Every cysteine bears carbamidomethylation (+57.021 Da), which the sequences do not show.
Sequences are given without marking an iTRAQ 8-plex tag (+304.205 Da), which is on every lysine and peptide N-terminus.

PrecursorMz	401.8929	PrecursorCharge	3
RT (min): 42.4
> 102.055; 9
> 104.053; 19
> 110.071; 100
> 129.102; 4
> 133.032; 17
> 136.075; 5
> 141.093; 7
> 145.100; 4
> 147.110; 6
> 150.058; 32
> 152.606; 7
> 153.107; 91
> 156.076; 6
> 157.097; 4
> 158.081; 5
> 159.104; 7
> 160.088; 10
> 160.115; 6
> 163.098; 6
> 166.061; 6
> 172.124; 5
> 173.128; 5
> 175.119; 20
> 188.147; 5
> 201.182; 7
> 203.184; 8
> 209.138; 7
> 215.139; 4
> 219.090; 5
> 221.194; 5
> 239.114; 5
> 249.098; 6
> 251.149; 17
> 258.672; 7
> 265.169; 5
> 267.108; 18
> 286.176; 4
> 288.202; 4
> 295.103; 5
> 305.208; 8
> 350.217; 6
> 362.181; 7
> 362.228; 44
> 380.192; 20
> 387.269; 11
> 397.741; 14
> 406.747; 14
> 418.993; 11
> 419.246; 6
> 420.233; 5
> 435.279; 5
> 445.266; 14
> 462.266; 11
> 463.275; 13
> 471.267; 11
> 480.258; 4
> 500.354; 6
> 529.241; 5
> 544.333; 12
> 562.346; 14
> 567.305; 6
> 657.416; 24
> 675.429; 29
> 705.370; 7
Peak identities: 150.058 is y1, 529.241 is y4, 362.228 is b1, 463.275 is b2, 562.346 is b3, 675.429 is b4, 406.747 is b5++, 471.267 is b6++, 445.266 is b2-H2O, 544.333 is b3-H2O, 657.416 is b4-H2O, 397.741 is b5-H2O++, 462.266 is b6-H2O++, 435.279 is a2, 249.098 is int(HE-H2O), 251.149 is int(IH), 267.108 is int(HE), 350.217 is int(VIH), 362.181 is int(IHE-H2O), 380.192 is int(IHE), 102.055 is imm(E), 104.053 is imm(M), 110.071 is imm(H), 305.208 is cleaved tag
Top candidate: GTVIHELM (99%)
Calculated mass: 1202.6636 Da; Precursor error: -5.6 ppm; Explained intensity: 56%; Measured neutral mass: 1202.657 Da; Termini: one end was not made by the enzyme; Order not shown by the fragments: none

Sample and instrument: The sample under study is from Penaeus vannamei. Sample details: material: hepatopancreas; treatment: white spot syndrome virus infection; time: 12 h post infection. Enzyme used for proteolysis: trypsin. Spectra were acquired on Q Exactive HF.